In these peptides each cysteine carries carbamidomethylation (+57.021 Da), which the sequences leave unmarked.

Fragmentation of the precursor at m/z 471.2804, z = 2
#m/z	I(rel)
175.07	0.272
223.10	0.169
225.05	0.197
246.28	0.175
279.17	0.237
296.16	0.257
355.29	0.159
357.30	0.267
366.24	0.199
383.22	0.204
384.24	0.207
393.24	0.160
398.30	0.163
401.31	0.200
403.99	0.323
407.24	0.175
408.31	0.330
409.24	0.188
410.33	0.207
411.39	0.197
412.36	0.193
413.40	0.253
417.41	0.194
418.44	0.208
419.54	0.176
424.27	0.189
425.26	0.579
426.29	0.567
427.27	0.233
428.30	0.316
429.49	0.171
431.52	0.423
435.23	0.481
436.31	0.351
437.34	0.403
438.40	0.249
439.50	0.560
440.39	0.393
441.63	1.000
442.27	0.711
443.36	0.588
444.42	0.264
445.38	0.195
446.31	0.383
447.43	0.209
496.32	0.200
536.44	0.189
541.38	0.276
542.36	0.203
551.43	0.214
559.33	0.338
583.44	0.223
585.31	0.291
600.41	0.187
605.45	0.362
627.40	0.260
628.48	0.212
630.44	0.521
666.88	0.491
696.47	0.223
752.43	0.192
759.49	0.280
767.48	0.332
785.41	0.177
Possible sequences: {"[Delta:H(2)C(2)]-REALSLAR": "80%"}
Annotated peaks: 175.07 = y1, 246.28 = y2, 355.29 = a3, 366.24 = b3-17, 383.22 = b3, 446.31 = y4, 496.32 = b4, 541.38 = y5-18, 559.33 = y5, 583.44 = b5, 630.44 = y6, 696.47 = b6, 759.49 = y7, 767.48 = b7

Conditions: Source organism: Trypanosoma cruzi Dm28c. The protein sample was treated with trypsin for digestion. MS instrument: LTQ Orbitrap XL ETD. Expect fragment mass errors of up to 0.5 m/z.